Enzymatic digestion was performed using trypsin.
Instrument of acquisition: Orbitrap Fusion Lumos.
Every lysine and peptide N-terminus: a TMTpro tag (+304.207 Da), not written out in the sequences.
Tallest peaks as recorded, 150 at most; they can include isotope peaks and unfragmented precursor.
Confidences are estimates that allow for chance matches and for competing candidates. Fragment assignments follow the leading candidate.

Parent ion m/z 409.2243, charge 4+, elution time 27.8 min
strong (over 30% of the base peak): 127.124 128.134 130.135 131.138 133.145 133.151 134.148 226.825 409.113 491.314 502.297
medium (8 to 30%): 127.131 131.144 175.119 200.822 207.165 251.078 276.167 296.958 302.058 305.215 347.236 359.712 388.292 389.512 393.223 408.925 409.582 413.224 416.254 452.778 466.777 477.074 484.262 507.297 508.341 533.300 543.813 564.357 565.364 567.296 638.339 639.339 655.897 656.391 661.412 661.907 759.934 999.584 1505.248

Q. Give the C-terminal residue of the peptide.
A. Arginine, symbol R.

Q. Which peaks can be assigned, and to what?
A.
175.119: y1+
276.167: y2+
413.224: y3+
484.262: y4+
359.712: b4++
416.254: b5++
466.777: b6++
502.297: b7++
638.339: y6-CH4SO+
567.296: b8-NH3++
393.223: precursor-CH4SO++++
305.215: cleaved tag
127.124: reporter ion
127.131: reporter ion
128.134: reporter ion
130.135: reporter ion
131.138: reporter ion
131.144: reporter ion
133.145: reporter ion
133.151: reporter ion
134.148: reporter ion

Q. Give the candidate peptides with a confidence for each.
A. RAGEITAM[+15.9949]AHTR
ID confidence: very high, 99%

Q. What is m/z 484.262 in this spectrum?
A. m/z 484.262, ion y4+, the last 4 residues (AHTR), charge 1+.

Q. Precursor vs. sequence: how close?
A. The calculated value is m/z 409.2245, and the resulting error is -0.6 ppm.